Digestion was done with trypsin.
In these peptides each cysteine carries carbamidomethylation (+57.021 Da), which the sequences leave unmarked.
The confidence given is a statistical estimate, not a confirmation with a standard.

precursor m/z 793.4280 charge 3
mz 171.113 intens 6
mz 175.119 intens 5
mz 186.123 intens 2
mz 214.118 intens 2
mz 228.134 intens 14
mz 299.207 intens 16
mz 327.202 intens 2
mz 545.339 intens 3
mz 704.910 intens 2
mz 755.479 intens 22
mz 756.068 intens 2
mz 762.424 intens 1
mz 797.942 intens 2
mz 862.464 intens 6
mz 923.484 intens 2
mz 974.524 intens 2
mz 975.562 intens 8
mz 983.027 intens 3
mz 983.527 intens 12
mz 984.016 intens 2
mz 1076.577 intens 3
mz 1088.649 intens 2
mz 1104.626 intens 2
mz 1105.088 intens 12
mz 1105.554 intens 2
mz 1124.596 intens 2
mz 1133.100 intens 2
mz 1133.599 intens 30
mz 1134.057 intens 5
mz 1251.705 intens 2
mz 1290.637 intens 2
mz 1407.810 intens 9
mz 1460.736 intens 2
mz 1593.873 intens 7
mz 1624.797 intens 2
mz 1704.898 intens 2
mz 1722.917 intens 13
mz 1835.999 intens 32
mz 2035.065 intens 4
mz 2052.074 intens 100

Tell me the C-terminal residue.
Arginine, symbol R.

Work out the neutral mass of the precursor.
2377.262 Da, from (m/z − 1.00728) × 3.

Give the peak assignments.
m/z 175.12: y1 +R
m/z 545.34: y4 +KLE
m/z 755.48: y6 +PI
m/z 975.56: y8 +GY
m/z 1088.65: y9 +L
m/z 1251.71: y10 +Y
m/z 1407.81: y11 +R
m/z 1593.87: y13 +AD
m/z 1722.92: y14 +E
m/z 1836.00: y15 +L
m/z 983.03: y16++ +E
m/z 2052.07: y17 +S
m/z 1133.10: y20++ +GGV
m/z 171.11: b2 +LG
m/z 228.13: b3 +G
m/z 327.20: b4 +V
m/z 1290.64: b12
m/z 1460.74: b14 +LG
m/z 1704.90: y14-H2O
m/z 2035.07: y17-NH3
m/z 299.21: a4
m/z 214.12: int. GGV

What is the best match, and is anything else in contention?
LGGVSELEADRYLGYPIKLER [99%]

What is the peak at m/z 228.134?
That peak, m/z 228.134, is b3: the first 3 residues (LGG), charge 1+.

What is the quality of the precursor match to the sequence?
With a calculated m/z of 793.4287, the error comes to -0.8 ppm.

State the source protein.
CSN8/PSMD8/EIF3K domain-containing protein (SMACR_03534, A0A8S9A2V4), residues 146 to 166.